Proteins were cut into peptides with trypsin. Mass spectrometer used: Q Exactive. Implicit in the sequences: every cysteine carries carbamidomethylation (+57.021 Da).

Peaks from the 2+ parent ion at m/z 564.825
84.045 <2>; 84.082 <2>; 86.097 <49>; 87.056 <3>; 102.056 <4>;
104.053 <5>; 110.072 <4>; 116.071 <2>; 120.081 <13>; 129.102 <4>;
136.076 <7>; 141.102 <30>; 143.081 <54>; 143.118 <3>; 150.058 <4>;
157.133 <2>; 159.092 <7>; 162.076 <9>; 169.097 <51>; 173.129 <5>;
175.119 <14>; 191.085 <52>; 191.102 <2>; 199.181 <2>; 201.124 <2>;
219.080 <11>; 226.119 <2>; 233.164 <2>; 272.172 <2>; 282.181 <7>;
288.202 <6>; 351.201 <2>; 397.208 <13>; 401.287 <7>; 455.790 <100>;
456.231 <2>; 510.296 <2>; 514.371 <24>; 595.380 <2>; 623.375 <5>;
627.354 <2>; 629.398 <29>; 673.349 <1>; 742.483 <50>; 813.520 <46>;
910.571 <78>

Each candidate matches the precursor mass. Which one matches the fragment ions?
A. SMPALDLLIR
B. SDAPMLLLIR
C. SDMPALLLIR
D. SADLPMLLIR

A, which is SMPALDLLIR. In terms of matched b and y ions, the counts are 10 for A, 4 for B, 4 for C and 4 for D.

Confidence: almost certain, 99%
Annotation:
m/z 175.12: y_1
m/z 288.20: y_2
m/z 401.29: y_3
m/z 514.37: y_4
m/z 629.40: y_5
m/z 742.48: y_6
m/z 813.52: y_7
m/z 910.57: y_8
m/z 455.79: y_8^2
m/z 219.08: b_2
m/z 191.09: a_2
m/z 141.10: int. PA-CO
m/z 169.10: int. PA
m/z 282.18: int. PAL
m/z 397.21: int. PALD
m/z 510.30: int. PALDL
m/z 623.38: int. PALDLL
m/z 86.10: imm. L/I
m/z 104.05: imm. M